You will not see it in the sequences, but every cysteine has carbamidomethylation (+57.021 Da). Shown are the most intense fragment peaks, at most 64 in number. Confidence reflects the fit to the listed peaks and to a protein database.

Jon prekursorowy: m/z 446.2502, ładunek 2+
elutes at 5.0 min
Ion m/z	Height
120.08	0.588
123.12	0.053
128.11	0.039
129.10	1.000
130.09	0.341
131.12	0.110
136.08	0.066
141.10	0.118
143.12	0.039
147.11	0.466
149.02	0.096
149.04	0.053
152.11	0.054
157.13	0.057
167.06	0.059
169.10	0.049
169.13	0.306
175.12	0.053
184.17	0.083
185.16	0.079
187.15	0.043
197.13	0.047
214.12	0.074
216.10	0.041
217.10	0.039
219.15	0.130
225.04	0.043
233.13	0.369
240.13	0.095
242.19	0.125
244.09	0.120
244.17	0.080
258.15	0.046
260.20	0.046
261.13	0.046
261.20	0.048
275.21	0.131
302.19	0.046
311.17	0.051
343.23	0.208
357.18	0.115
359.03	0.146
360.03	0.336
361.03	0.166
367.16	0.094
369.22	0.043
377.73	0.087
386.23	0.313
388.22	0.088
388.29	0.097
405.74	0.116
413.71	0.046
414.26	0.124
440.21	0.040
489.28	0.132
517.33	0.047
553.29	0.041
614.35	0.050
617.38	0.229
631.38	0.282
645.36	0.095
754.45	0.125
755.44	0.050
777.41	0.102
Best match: M(+15.99)INELKK [high, 98%]
Monoisotopic mass: 890.4895 Da | Matched intensity: 38% | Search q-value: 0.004
Annotated peaks:
mz,ion
129.10,y1-18
130.09,y1-17
147.11,y1
197.13,b2-64
233.13,a2
261.13,b2
275.21,y2
311.17,b3-64
357.18,internal INE
388.29,y3
414.26,precursor-64(2+)
440.21,b4-64
517.33,y4
614.35,y5-17
631.38,y5

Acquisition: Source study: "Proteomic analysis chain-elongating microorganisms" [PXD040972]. Experimental condition: organism: Clostridium kluyveri-dominated enrichment culture; material: cell pellet; medium: mineral medium. The sample was digested using trypsin. Mass spectrometer Q Exactive, fragmentation HCD.